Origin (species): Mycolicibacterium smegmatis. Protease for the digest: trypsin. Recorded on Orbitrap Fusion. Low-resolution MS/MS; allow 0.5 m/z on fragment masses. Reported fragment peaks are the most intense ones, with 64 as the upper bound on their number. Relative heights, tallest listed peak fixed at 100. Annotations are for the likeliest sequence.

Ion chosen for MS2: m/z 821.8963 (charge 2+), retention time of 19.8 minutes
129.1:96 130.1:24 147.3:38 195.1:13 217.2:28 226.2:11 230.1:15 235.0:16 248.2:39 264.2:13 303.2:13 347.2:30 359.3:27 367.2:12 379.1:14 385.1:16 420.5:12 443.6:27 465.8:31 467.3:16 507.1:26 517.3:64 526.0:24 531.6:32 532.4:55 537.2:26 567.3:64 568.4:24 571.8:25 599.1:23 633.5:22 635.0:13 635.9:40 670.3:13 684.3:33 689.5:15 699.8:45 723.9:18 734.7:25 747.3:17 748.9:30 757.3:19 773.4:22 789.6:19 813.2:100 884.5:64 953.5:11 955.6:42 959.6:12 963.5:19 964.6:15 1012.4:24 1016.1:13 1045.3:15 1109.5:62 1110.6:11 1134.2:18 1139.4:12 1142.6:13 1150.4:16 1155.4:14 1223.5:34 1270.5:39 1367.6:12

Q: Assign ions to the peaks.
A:
147.3: y1 +K
303.2: y2 +R
747.3: y6
884.5: y7 +H
955.6: y8 +A
1155.4: y10 +AE
1270.5: y11 +D
635.9: y11(2+)
699.8: y12(2+) +K
748.9: b13(2+)
129.1: y1-H2O
670.3: b6-H2O
217.2: a2
813.2: p-H2O(2+)

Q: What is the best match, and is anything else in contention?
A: MIKDAEAHAEEDRK
Confidence in the match: 0.99
Competing matches: n/a

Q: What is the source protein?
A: Chaperone protein DnaK (dnaK, A0QQC8), residues 489 to 502.

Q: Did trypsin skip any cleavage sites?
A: Number missed: 2, directly after K3 and R13.

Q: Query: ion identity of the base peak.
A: m/z 813.2 is assigned as p-H2O(2+), that is, the whole peptide after loss of water.